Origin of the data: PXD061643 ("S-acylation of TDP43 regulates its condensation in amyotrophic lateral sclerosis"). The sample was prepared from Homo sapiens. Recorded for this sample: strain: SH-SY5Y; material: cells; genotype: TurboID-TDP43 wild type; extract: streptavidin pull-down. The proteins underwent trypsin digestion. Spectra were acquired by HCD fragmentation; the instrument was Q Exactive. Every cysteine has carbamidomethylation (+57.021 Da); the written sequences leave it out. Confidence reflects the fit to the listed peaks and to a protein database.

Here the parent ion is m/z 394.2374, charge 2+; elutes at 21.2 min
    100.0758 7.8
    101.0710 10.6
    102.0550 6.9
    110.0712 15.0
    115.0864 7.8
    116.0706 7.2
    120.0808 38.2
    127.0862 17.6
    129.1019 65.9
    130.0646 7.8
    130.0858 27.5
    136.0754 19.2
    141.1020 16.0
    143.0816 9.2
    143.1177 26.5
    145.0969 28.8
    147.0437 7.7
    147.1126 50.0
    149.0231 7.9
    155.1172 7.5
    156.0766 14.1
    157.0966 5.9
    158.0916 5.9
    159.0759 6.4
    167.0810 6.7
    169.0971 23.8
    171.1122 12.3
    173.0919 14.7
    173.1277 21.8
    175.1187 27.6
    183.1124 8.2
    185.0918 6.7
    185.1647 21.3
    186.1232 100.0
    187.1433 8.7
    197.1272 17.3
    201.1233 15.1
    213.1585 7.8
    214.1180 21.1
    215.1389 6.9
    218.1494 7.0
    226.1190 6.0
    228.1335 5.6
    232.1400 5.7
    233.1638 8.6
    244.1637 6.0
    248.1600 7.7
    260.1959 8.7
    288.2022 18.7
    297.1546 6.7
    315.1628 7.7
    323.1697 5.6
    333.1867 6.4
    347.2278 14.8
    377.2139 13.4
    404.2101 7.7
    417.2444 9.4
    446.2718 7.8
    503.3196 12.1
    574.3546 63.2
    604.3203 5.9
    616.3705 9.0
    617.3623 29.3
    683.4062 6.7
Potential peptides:
1) VASLELR	60%
2) other	40%
Precursor neutral mass: 786.460 Da
Assignments: 175.1187 is y_1+; 288.2022 is y_2+; 417.2444 is y_3+; 617.3623 is y_5+; 171.1122 is b_2+; 158.0916 is y_1-NH3+; 143.1177 is a_2+; 102.0550 is immonium E